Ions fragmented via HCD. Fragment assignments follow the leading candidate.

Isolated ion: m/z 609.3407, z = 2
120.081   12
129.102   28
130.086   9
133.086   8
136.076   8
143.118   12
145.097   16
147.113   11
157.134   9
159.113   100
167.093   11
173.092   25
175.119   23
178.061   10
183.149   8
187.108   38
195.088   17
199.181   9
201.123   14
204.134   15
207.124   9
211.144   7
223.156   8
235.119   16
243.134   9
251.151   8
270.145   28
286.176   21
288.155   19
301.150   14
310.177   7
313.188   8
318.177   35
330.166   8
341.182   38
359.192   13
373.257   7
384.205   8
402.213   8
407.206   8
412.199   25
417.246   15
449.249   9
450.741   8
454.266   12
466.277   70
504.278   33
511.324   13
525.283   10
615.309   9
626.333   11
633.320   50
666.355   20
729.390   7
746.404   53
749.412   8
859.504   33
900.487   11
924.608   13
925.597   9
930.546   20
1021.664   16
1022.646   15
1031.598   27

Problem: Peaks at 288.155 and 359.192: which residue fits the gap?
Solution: The gap is 71.037, which matches alanine (A), residue mass 71.037.

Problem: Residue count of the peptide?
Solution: It contains 12 residues.

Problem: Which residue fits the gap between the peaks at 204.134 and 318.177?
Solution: A difference of 114.043 is observed; it matches asparagine (N), residue mass 114.043.

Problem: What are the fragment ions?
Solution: y1 +K (147.113); y2 +G (204.134); y3 +N (318.177); y4 +V (417.246); y5 +S (504.278); y6 +E (633.320); y7 +I (746.404); b2 +SV (187.108); b3 +T (288.155); b4 +A (359.192); y1-H2O (129.102); y1-NH3 (130.086); y3-NH3 (301.150); y6-H2O (615.309); b3-H2O (270.145); b4-H2O (341.182); b5-H2O (454.266); a2 (159.113); int TA-CO (145.097); int TA (173.092); int VT (201.123); int IE (243.134); int TAL (286.176); int IES (330.166)

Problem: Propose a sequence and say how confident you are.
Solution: SVTALIESVNGK - 0.99